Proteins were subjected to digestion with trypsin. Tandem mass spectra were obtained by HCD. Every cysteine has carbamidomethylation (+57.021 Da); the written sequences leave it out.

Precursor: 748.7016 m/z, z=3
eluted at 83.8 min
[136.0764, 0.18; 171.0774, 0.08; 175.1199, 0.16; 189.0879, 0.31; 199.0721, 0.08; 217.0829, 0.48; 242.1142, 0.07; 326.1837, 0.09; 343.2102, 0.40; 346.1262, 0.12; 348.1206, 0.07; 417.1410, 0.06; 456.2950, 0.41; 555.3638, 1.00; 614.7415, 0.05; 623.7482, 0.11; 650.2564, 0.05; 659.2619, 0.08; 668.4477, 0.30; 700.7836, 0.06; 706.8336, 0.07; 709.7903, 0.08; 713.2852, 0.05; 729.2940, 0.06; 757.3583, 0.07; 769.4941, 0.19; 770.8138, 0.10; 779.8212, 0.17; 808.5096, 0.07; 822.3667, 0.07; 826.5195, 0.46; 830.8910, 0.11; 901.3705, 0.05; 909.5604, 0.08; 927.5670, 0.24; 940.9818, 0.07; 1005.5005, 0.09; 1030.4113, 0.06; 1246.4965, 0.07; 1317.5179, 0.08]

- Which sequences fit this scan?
  SEESTASHSSQDATGTIVLPAR
Estimated probability: 0.99

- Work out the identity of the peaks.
  175.1199: y1 +R | 343.2102: y3 +PA | 456.2950: y4 +L | 555.3638: y5 +V | 668.4477: y6 +I | 769.4941: y7 +T | 826.5195: y8 +G | 927.5670: y9 +T | 217.0829: b2 +SE | 346.1262: b3 +E | 1246.4965: b12 | 623.7482: b12(2+) | 1317.5179: b13 +A | 659.2619: b13(2+) | 709.7903: b14(2+) +T | 326.1837: y3-NH3 | 808.5096: y8-H2O | 909.5604: y9-H2O | 940.9818: y19-H2O(2+) | 1005.5005: y20-H2O(2+) | 199.0721: b2-H2O | 614.7415: b12-H2O(2+) | 650.2564: b13-H2O(2+) | 700.7836: b14-H2O(2+) | 729.2940: b15-H2O(2+) | 779.8212: b16-H2O(2+) | 189.0879: a2

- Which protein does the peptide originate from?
  Mucin-12 (MUC12, Q9UKN1), residues 907 to 928.

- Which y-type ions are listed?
  y1, y3, y4, y5, y6, y7, y8 and y9.